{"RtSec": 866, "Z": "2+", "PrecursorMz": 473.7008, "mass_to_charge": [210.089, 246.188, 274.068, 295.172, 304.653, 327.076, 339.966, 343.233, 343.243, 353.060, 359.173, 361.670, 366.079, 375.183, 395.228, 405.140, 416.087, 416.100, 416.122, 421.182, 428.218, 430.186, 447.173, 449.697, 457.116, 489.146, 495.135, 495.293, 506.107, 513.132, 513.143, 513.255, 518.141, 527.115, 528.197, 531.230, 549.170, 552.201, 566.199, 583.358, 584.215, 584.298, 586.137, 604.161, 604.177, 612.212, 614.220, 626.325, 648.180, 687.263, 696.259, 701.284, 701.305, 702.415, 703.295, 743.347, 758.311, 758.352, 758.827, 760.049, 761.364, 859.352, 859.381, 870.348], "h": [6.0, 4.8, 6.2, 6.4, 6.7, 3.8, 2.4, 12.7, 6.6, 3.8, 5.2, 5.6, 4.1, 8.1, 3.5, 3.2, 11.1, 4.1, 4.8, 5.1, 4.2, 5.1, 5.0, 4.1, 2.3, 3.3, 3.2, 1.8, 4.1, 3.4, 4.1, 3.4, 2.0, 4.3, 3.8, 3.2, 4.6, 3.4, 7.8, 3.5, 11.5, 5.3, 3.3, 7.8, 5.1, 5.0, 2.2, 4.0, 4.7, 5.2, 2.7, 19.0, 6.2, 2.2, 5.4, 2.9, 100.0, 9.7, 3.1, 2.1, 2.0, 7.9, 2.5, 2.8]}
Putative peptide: STGY[Phospho]DPVK, probability 0.99
Modified residues: phosphorylation on Y4 | Calculated monoisotopic mass: 945.3845 Da | Mass error: +2.7 ppm | Intensity explained: 42% | Protein match: SUMO-activating enzyme subunit 2 (UBA2, Q9UBT2) | Residues whose order the peaks leave open: P6-K8
Identified fragments:
y3+ 343.233
y5+ 701.284
y6+ 758.311
y7+ 859.352
y7++ 430.186
b4+ 489.146
b5+ 604.161
y7-H2O++ 421.182
int. GY[Phospho]D 416.087

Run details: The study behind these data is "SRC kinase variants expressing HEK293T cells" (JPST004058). Origin (species): Homo sapiens. Sample conditions: strain: HEK293T; material: cell lysate; extract: TiO2 phosphopeptide enrichment. The proteins had been digested by trypsin.